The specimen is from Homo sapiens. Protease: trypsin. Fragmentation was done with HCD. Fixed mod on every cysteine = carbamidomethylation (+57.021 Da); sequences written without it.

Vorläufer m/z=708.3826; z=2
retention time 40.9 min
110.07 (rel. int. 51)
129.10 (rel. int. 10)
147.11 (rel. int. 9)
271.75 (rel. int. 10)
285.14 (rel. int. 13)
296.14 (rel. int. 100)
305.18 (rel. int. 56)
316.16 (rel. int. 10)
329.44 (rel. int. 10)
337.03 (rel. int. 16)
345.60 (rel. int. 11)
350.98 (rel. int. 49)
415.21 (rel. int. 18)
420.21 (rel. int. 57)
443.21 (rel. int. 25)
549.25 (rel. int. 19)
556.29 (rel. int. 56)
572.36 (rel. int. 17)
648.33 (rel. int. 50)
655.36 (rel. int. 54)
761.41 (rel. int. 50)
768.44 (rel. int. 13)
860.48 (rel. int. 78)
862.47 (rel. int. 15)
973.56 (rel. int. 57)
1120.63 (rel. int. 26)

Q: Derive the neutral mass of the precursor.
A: That works out to 1414.751 Da: (m/z − 1.00728) × 2.

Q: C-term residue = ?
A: K (lysine).

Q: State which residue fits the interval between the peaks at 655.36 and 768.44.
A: The separation is 113.08, consistent with leucine or isoleucine (L/I) at residue mass 113.08.

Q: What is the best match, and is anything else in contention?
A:
* TGHFLVLVEN(+0.98)GTK (prob. 0.99)

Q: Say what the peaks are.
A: 147.11 -> y1; 305.18 -> y3; 420.21 -> y4; 549.25 -> y5; 648.33 -> y6; 761.41 -> y7; 860.48 -> y8; 973.56 -> y9; 1120.63 -> y10; 296.14 -> b3; 443.21 -> b4; 556.29 -> b5; 655.36 -> b6; 768.44 -> b7; 129.10 -> y1-H2O; 316.16 -> y6-NH3++; 415.21 -> a4; 285.14 -> int(HF); 110.07 -> Imm-H

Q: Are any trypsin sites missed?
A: No, none.